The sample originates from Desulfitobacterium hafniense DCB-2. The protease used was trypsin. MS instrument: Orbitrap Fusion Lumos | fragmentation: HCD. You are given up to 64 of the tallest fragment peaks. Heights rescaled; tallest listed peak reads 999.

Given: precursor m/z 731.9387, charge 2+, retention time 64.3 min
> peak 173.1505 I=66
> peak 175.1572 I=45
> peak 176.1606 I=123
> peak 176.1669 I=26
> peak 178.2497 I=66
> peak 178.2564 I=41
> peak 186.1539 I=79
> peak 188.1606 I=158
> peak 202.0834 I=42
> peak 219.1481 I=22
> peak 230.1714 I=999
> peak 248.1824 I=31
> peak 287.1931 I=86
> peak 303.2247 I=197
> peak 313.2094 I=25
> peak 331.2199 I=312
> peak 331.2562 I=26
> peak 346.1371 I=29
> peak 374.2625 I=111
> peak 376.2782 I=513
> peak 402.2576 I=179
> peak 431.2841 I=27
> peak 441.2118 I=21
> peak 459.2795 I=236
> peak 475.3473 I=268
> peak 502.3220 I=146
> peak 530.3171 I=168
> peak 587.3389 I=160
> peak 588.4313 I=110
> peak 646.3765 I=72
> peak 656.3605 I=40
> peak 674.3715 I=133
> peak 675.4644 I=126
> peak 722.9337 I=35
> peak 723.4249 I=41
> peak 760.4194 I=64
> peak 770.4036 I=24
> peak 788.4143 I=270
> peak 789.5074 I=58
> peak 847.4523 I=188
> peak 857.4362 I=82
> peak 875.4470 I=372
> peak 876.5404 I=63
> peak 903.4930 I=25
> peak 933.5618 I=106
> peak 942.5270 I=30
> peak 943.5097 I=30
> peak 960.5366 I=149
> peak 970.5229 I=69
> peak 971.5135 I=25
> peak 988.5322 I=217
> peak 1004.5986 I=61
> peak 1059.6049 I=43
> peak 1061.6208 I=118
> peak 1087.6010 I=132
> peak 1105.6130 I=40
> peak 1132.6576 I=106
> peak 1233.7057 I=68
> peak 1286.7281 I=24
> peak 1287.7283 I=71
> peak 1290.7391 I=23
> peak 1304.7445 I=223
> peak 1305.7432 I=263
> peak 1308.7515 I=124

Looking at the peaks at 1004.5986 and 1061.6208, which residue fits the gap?
The gap amounts to 57.0222; the matching residue is glycine (G) at residue mass 57.0215.

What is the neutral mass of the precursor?
1461.863 Da, obtained as 2 × (m/z − 1.00728).

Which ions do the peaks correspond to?
376.2782 (y1 +K[+229.1629]), 475.3473 (y2 +V), 588.4313 (y3 +L), 675.4644 (y4 +S), 789.5074 (y5 +N), 876.5404 (y6 +S), 933.5618 (y7 +G), 1004.5986 (y8 +A), 1061.6208 (y9 +G), 1132.6576 (y10 +A), 331.2199 (b1 +[+229.1629]-T), 402.2576 (b2 +A), 459.2795 (b3 +G), 530.3171 (b4 +A), 587.3389 (b5 +G), 674.3715 (b6 +S), 788.4143 (b7 +N), 875.4470 (b8 +S), 988.5322 (b9 +L), 1087.6010 (b10 +V), 656.3605 (b6-H2O), 770.4036 (b7-H2O), 857.4362 (b8-H2O), 970.5229 (b9-H2O), 971.5135 (b9-NH3), 303.2247 (a1), 374.2625 (a2), 431.2841 (a3), 502.3220 (a4), 646.3765 (a6), 760.4194 (a7), 847.4523 (a8), 960.5366 (a9), 1059.6049 (a10), 722.9337 (prec-H2O²⁺), 723.4249 (prec-NH3²⁺), 202.0834 (int(SN)), 346.1371 (int(GSNS)), 230.1714 (intact tag)

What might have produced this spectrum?
[+229.1629]-TAGAGSNSLVK[+229.1629] - near certain

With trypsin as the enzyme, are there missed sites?
No missed sites.

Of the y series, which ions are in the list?
y1, y2, y3, y4, y5, y6, y7, y8, y9 and y10.